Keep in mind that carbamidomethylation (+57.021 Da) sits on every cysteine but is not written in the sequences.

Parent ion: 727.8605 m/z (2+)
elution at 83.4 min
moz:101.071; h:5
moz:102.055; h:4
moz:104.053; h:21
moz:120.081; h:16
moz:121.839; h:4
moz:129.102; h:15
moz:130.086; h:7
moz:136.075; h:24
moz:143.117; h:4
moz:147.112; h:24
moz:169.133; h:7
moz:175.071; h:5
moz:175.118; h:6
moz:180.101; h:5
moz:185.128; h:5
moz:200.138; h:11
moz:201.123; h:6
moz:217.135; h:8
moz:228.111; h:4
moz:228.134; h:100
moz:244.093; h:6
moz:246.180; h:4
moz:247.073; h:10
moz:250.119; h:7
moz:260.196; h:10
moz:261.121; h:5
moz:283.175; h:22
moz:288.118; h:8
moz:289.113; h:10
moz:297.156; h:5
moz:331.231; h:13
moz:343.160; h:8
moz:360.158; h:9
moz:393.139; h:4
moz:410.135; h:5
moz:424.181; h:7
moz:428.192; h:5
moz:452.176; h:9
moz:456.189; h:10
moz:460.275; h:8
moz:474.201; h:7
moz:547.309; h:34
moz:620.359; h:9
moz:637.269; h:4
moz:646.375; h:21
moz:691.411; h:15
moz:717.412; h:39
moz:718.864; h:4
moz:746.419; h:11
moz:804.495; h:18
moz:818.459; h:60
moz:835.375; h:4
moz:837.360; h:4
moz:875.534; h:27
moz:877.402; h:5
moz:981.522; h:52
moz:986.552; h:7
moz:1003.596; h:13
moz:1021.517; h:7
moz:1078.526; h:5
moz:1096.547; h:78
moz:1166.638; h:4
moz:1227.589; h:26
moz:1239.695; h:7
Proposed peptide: GGLMDYTAVSEALK
Match probability: 99%
Runners-up: none close
PTMs: none; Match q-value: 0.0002; Taxon: Marchantia polymorpha
Explained peaks:
102.06	immonium E
104.05	immonium M
129.10	y1-H2O
130.09	y1-NH3
136.08	immonium Y
147.11	y1
185.13	internal-AL
200.14	a3
228.13	b3
247.07	internal-MD
260.20	y2
288.12	internal-SEA
331.23	y3
360.16	internal-LMD
410.14	internal-MDY
456.19	b5-H2O
460.28	y4
474.20	b5
547.31	y5
637.27	b6
646.38	y6
717.41	y7
818.46	y8
981.52	y9
1096.55	y10
1227.59	y11

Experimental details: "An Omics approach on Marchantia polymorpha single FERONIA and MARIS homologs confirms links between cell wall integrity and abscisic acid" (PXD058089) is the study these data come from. The sample originates from Marchantia polymorpha. Sample conditions: run type: fraction series; material: thallus with rhizoids; pooled conditions: Tak-1, Tak-2, Mpfer-1, Mpmri-1; extract: strong cation exchange fractionation; fraction: SCX fraction 6. The sample was digested using trypsin. The peptide ions were fragmented by HCD; the mass spectrometer was Q Exactive Plus.